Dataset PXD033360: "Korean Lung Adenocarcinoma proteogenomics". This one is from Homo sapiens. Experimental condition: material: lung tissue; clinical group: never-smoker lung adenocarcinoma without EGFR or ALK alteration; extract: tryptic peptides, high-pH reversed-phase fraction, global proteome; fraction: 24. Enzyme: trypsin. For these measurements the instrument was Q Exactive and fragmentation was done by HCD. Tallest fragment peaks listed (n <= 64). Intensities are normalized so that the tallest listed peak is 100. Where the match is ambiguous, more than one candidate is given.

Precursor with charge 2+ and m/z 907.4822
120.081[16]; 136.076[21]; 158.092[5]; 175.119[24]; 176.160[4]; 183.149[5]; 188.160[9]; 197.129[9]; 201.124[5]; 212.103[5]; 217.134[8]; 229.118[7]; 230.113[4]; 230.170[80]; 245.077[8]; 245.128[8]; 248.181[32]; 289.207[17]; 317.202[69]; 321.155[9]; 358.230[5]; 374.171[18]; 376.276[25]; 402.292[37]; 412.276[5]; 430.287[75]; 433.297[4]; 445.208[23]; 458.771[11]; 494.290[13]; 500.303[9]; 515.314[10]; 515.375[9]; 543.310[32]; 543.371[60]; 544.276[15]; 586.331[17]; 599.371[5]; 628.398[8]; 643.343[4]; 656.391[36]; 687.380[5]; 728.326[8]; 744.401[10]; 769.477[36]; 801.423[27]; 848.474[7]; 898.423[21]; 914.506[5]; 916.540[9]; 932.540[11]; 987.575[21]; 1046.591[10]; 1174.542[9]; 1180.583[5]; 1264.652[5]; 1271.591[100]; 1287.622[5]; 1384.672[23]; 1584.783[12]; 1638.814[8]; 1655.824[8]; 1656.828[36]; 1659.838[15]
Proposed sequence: [TMT6plex]-SILPFEAVVC[Carbamidomethyl]MYR (high, 99%)
Modified residues: a TMT 6/10/11-plex tag on the N-terminus and carbamidomethylation on C10; Calculated mass: 1812.9469 Da; Share of listed intensity explained: 63%; Cleavages seen: 8 of 12; Protein match: Retinol dehydrogenase 10 (RDH10, Q8IZV5); Position in protein: 301-313; Organism: Homo sapiens; Order not shown by the fragments: F5-E6, V9-Y12
Assigned peaks: 175.119 y1; 728.326 y5; 898.423 y7; 1174.542 y9; 1271.591 y10; 1384.672 y11; 317.202 b1; 430.287 b2; 543.371 b3; 916.540 b6; 987.575 b7; 158.092 y1-NH3; 321.155 y2-NH3; 412.276 b2-H2O; 769.477 b5-H2O; 289.207 a1; 402.292 a2; 515.375 a3; 217.134 internal PF-CO; 245.128 internal PF; 374.171 internal PFE; 445.208 internal PFEA; 544.276 internal PFEAV; 643.343 internal PFEAVV; 120.081 Imm-F; 136.076 Imm-Y; 230.170 tag ion